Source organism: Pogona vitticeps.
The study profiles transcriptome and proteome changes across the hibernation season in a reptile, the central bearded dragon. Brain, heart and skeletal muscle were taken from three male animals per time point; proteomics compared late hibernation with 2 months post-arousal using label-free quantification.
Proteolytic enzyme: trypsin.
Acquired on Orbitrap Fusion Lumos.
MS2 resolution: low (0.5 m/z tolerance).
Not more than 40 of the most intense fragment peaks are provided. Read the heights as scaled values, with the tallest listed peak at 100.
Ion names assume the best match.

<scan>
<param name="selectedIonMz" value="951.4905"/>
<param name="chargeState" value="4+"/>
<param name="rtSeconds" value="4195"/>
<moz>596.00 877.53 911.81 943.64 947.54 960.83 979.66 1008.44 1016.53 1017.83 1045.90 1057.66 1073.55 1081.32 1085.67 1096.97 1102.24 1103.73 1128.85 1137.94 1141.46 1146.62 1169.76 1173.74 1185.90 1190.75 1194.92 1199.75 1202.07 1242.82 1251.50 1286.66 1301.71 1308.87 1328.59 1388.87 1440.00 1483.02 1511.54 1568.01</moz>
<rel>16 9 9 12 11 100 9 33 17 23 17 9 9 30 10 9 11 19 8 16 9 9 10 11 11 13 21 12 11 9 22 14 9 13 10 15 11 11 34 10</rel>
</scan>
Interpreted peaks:
y10: 1190.75
y10^2: 596.00
y18^2: 1081.32
y19^2 +L: 1137.94
y20^2 +N: 1194.92
y21^2 +L: 1251.50
y22^2 +D: 1308.87
y23^2 +C[Carbamidomethyl]: 1388.87
y25^2 +ST: 1483.02
y26^2 +G: 1511.54
y27^2 +I: 1568.01
y27^3: 1045.90
y32^3: 1202.07
y11-NH3: 1301.71
y19-H2O^2: 1128.85
y16^2 or y8: 960.83
b22^2 or y31^3: 1169.76
Candidate: QAPSIATIGSTC[Carbamidomethyl]DLNLKIPGNWFQMVSAQERLTR (confidence 0.90)
Matched intensity: 56%